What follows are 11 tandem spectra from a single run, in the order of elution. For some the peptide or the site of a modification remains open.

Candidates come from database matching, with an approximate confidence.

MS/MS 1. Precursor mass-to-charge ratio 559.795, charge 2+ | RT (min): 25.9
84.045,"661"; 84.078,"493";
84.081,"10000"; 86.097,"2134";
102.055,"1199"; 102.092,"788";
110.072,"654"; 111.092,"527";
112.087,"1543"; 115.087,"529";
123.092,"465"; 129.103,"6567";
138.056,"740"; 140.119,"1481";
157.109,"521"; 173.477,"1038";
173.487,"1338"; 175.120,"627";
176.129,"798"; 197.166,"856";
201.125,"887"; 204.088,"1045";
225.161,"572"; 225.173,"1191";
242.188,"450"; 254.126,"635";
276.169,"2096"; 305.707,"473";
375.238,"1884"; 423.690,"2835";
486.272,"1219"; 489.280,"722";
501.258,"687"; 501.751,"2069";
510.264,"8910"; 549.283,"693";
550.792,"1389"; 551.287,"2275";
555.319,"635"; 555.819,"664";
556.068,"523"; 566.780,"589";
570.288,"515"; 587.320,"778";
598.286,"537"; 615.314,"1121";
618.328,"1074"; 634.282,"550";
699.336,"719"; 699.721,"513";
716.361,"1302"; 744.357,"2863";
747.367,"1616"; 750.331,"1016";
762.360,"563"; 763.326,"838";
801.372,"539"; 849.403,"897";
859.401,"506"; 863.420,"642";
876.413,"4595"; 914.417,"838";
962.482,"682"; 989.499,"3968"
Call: RLSEEETRV
Confidence in the match: 99%
Ions assigned:
m/z 84.045: Imm-E-H2O
m/z 86.097: Imm-L/I
m/z 102.055: Imm-E
m/z 112.087: Imm-R-NH3
m/z 375.238: y3
m/z 486.272: b4
m/z 501.258: b8++
m/z 550.792: p-H2O++
m/z 551.287: p-NH3++
m/z 587.320: a5
m/z 598.286: b5-NH3
m/z 615.314: b5
m/z 716.361: a6
m/z 744.357: b6
m/z 849.403: y7
m/z 962.482: y8
Probably co-isolated: KLEEENRSL/2 at m/z 559.30, with b2 242.188, y4 489.280, y5 618.328, y6 747.367, y7 876.413, y8 989.499

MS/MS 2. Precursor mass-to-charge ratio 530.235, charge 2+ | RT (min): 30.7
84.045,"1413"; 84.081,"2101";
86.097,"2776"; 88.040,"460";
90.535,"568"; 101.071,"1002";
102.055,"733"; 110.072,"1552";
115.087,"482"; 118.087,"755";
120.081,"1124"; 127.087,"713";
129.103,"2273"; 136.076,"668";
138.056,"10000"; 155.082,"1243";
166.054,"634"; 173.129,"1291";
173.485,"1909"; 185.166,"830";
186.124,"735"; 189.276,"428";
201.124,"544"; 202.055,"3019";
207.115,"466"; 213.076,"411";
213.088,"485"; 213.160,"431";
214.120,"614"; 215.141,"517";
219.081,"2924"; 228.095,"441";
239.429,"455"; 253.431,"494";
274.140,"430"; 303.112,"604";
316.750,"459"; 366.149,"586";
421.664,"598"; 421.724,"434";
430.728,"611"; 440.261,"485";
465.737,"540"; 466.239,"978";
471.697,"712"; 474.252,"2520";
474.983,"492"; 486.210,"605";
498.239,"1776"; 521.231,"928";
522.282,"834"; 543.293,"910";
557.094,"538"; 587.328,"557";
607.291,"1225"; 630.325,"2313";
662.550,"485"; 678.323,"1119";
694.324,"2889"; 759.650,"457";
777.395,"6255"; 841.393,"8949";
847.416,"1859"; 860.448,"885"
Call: unassigned

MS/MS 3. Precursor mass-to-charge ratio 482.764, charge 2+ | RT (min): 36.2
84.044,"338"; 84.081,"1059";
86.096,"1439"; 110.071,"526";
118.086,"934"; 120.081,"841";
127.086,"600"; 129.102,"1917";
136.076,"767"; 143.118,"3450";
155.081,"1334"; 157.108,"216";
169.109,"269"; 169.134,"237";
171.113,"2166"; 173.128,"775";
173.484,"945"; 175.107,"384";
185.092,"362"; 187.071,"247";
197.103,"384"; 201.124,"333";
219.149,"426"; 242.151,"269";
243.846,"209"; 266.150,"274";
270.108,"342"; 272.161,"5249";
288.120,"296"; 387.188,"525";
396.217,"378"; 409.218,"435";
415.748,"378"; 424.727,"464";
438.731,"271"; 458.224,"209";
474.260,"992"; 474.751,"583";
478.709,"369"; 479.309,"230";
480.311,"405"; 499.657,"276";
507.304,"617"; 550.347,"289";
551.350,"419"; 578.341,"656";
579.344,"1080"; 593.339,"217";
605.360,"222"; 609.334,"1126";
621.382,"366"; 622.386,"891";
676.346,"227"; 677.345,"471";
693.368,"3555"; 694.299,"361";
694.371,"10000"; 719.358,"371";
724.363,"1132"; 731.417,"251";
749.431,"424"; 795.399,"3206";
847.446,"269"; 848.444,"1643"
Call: none found
Seems to contain ions of: AVADTVYRA/2 at m/z 483.26, with b2 171.113, b3 242.151, y3 409.218, b5 458.224, y5 609.334, y6 724.363, y7 795.399

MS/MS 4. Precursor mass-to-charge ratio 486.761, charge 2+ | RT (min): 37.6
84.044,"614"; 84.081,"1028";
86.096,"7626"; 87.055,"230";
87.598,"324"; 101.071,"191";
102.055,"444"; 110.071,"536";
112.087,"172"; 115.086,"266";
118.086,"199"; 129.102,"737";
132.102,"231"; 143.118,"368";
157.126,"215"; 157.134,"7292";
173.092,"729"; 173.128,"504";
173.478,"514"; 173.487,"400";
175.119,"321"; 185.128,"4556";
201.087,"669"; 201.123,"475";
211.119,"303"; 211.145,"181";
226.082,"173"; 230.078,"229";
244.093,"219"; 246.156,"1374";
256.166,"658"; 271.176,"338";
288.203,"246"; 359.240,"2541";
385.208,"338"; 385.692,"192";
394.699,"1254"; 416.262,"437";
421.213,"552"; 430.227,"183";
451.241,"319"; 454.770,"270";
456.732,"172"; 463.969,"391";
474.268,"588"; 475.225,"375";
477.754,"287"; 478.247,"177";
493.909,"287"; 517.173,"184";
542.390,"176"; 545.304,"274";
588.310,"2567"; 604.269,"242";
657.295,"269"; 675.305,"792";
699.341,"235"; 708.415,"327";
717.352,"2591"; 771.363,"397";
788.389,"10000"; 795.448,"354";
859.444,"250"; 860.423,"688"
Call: ALAENDARL
Confidence in the match: 99%
Ions assigned:
m/z 84.044: Imm-E-H2O
m/z 86.096: Imm-L/I
m/z 87.055: Imm-N
m/z 102.055: Imm-E
m/z 112.087: Imm-R-NH3
m/z 132.102: y1
m/z 157.134: a2
m/z 173.092: int(AE-CO)
m/z 185.128: b2
m/z 201.087: int(AE)
m/z 226.082: int(EN-H2O)
m/z 230.078: int(ND)
m/z 244.093: int(EN)
m/z 256.166: b3
m/z 271.176: y2-NH3
m/z 288.203: y2
m/z 359.240: y3
m/z 385.208: b4
m/z 385.692: y7-H2O++
m/z 394.699: y7++
m/z 421.213: b8++
m/z 451.241: y8++
m/z 474.268: y4
m/z 477.754: p-H2O++
m/z 478.247: p-NH3++
m/z 588.310: y5
m/z 699.341: y6-H2O
m/z 717.352: y6
m/z 771.363: y7-NH3
m/z 788.389: y7

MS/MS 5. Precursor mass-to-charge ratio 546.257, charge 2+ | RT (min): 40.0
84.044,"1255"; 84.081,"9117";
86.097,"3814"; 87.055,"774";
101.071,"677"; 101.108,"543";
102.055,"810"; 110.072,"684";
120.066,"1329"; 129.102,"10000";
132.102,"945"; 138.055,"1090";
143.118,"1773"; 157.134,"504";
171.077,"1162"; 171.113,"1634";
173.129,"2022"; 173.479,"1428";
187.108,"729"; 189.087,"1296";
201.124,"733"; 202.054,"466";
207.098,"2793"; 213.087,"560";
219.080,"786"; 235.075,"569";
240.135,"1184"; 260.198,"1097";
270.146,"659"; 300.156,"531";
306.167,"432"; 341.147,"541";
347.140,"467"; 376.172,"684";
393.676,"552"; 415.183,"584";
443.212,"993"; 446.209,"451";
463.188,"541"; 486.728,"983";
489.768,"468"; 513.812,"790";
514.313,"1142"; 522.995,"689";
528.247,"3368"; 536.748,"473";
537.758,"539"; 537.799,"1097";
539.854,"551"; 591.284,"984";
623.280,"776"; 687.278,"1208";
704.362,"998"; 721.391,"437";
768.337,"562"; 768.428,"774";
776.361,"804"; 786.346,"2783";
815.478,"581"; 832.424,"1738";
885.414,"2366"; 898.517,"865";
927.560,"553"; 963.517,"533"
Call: AM(ox)AGPDGAVVST
Confidence in the match: 99%
Ions assigned:
m/z 102.055: y1-H2O
m/z 120.066: y1
m/z 189.087: y2-H2O
m/z 207.098: y2
m/z 219.080: b2
m/z 306.167: y3
m/z 347.140: b4
m/z 623.280: b8-CH4SO
m/z 687.278: b8
m/z 768.337: b9-H2O
m/z 786.346: b9
m/z 885.414: b10
Probably co-isolated: KLM(ox)SDLQKL/2 at m/z 546.31, with y1 132.102, y2 260.198, b5 591.284, b6 704.362, b7 832.424, y8 963.517

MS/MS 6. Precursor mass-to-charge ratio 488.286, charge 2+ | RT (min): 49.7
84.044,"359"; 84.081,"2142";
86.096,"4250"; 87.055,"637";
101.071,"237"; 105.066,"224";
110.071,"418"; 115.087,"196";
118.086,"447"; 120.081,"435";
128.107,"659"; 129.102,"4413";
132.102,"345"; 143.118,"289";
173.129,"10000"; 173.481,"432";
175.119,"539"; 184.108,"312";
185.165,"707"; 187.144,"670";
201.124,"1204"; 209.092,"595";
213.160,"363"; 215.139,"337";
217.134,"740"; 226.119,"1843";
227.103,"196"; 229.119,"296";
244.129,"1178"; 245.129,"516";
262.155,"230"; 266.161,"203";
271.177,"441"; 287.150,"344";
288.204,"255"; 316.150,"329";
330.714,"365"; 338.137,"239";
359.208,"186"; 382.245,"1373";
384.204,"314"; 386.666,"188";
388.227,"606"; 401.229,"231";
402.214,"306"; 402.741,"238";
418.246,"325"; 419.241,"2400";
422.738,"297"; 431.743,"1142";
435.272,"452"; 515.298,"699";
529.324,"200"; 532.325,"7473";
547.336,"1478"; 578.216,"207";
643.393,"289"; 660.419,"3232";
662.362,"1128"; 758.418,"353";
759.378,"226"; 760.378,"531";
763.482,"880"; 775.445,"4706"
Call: SIDKPFRL
Confidence in the match: 95%
Ions assigned:
m/z 84.081: Imm-K-NH3
m/z 86.096: Imm-L/I
m/z 120.081: Imm-F
m/z 132.102: y1
m/z 173.129: a2
m/z 201.124: b2
m/z 217.134: int(PF-CO)
m/z 229.119: int(ID)
m/z 244.129: int(DK)
m/z 245.129: int(PF)
m/z 271.177: y2-NH3
m/z 288.204: y2
m/z 316.150: b3
m/z 330.714: y5++
m/z 388.227: y6++
m/z 401.229: int(PFR)
m/z 418.246: y3-NH3
m/z 422.738: b7++
m/z 435.272: y3
m/z 515.298: y4-NH3
m/z 529.324: int(KPFR)
m/z 532.325: y4
m/z 643.393: y5-NH3
m/z 660.419: y5
m/z 758.418: y6-NH3
m/z 775.445: y6

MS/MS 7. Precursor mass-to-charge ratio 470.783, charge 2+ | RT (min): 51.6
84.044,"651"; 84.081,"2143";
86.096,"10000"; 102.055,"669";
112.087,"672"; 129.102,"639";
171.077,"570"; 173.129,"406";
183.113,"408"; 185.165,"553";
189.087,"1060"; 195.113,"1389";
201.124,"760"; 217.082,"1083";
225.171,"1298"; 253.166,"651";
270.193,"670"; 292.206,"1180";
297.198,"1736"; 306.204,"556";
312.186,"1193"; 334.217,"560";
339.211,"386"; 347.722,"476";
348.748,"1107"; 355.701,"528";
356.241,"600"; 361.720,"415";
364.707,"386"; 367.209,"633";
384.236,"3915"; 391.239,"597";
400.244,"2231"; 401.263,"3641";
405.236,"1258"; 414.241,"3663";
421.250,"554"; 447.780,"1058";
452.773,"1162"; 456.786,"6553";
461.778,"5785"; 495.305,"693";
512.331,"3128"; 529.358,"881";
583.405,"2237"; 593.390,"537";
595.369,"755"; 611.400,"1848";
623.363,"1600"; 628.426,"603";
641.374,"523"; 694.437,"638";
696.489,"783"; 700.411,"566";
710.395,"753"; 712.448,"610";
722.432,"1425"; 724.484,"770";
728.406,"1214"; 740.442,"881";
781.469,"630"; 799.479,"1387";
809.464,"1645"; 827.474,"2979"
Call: no confident match

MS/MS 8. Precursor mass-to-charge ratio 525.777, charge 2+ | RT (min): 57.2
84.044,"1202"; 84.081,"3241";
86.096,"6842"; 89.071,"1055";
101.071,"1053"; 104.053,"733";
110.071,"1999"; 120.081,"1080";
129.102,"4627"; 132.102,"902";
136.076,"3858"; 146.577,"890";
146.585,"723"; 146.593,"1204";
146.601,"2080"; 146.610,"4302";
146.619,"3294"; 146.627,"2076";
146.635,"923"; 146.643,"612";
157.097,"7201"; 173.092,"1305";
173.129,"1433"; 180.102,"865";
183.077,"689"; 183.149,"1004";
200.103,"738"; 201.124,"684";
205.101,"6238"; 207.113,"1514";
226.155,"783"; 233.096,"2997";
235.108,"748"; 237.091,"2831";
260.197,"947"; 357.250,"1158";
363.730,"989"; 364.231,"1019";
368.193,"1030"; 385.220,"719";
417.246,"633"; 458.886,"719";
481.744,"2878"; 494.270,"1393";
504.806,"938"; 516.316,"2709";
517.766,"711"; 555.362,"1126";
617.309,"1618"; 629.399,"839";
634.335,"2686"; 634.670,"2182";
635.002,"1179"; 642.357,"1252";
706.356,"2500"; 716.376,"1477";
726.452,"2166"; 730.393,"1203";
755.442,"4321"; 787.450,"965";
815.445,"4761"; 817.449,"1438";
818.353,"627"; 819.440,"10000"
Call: TMLDRVVM(ox)A-(amid)
Confidence in the match: 40%
Ions assigned:
m/z 86.096: Imm-L/I
m/z 89.071: y1
m/z 104.053: Imm-M
m/z 205.101: a2
m/z 233.096: b2
m/z 385.220: int(LDR)
m/z 481.744: b8++
m/z 617.309: b5
m/z 716.376: b6
m/z 787.450: a7
m/z 815.445: b7

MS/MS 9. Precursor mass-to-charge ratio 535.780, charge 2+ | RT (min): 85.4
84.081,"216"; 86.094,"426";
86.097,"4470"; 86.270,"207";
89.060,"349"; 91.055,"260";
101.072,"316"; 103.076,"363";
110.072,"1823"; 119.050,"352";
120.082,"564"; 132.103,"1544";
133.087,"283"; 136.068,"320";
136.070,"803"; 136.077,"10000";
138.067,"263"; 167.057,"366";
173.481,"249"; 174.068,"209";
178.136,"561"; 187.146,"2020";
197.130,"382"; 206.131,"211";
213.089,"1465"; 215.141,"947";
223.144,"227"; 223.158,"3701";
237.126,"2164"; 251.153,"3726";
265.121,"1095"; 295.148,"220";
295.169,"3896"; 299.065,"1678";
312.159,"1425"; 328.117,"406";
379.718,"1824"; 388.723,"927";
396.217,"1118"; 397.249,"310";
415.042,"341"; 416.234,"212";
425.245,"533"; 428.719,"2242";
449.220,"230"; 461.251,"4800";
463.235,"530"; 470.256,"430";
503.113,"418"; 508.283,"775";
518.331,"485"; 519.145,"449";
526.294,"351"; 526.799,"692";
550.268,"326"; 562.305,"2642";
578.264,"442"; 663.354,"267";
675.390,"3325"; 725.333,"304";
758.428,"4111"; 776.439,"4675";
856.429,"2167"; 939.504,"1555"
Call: TLPDDLHFL
Confidence in the match: 60%
Ions assigned:
m/z 86.097: Imm-L/I
m/z 110.072: Imm-H
m/z 120.082: Imm-F
m/z 132.103: y1
m/z 187.146: a2
m/z 197.130: b2-H2O
m/z 215.141: b2
m/z 416.234: y3
m/z 428.719: y7++
m/z 856.429: y7
Probably co-isolated: HIPDVITYL/2 at m/z 535.80, with b2 251.153, y2 295.169, y3 396.217, b4 463.235, b5 562.305, b6 675.390, b7 776.439, b8 939.504

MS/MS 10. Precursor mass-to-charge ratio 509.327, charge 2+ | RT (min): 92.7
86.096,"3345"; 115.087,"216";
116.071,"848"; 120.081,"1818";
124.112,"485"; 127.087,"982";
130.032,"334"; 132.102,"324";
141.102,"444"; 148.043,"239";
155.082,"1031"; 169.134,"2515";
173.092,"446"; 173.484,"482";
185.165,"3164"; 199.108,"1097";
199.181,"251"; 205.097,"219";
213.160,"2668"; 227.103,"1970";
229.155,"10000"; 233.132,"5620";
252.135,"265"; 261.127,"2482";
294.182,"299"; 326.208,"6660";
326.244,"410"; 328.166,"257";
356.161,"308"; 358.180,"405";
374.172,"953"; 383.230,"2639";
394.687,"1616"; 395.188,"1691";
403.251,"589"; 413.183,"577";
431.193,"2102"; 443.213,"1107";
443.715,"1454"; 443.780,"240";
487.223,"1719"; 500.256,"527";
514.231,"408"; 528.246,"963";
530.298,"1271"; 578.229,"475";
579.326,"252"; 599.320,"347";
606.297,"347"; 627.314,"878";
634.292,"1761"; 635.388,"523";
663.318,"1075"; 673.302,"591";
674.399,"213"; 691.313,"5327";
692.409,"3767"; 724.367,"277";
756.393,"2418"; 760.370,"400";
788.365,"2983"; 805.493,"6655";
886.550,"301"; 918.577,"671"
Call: VLLGFRSLL
Confidence in the match: 90%
Ions assigned:
m/z 86.096: Imm-L/I
m/z 120.081: Imm-F
m/z 132.102: y1
m/z 185.165: a2
m/z 213.160: b2
m/z 326.244: b3
m/z 403.251: y7++
m/z 443.780: b8++
m/z 635.388: y5
m/z 674.399: y6-H2O
m/z 692.409: y6
m/z 805.493: y7
m/z 886.550: b8
m/z 918.577: y8

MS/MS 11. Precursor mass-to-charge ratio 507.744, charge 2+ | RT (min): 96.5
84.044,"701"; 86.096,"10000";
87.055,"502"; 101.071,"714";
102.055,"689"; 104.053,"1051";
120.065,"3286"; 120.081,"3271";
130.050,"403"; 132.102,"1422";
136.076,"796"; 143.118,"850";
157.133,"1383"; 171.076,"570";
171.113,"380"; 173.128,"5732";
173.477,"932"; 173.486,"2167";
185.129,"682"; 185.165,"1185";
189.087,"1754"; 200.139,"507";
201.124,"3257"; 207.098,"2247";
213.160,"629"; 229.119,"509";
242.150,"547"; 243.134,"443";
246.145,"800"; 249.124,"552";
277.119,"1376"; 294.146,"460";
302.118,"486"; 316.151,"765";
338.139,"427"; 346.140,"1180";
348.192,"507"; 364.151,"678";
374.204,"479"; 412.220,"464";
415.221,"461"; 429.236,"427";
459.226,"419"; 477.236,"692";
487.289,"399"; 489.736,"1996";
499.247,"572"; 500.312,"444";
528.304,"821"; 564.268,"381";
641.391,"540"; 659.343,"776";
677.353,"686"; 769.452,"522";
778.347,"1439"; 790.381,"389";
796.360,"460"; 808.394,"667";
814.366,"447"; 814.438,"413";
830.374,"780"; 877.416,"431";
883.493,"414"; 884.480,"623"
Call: SLFESIMST
Confidence in the match: 99%
Ions assigned:
m/z 84.044: Imm-E-H2O
m/z 86.096: Imm-L/I
m/z 102.055: y1-H2O
m/z 104.053: Imm-M
m/z 120.065: y1
m/z 120.081: Imm-F
m/z 173.128: a2
m/z 189.087: y2-H2O
m/z 201.124: b2
m/z 207.098: y2
m/z 249.124: int(FE-CO)
m/z 277.119: int(FE)
m/z 338.139: y3
m/z 346.140: int(FES-H2O)
m/z 348.192: b3
m/z 364.151: int(FES)
m/z 459.226: b4-H2O
m/z 477.236: b4
m/z 564.268: b5
m/z 659.343: b6-H2O
m/z 677.353: b6
m/z 790.381: b7-H2O
m/z 796.360: y7-H2O
m/z 808.394: b7
m/z 814.366: y7
m/z 877.416: b8-H2O

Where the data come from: The sample analysed here came from Homo sapiens. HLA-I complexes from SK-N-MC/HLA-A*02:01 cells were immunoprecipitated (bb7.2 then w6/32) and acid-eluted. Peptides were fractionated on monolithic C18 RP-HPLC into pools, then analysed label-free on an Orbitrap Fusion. Sample details: run type: fraction series; strain: SK-N-MC expressing HLA-A*02:01; material: cells; health: Ewing sarcoma; treatment: interferon gamma; dose: 100 IU/mL; time: 24 h; extract: HLA class I peptides (bb7.2 immunoprecipitation); fraction: 1. The peptides were analyzed without enzymatic digestion. Recorded with HCD fragmentation (instrument: Orbitrap Fusion).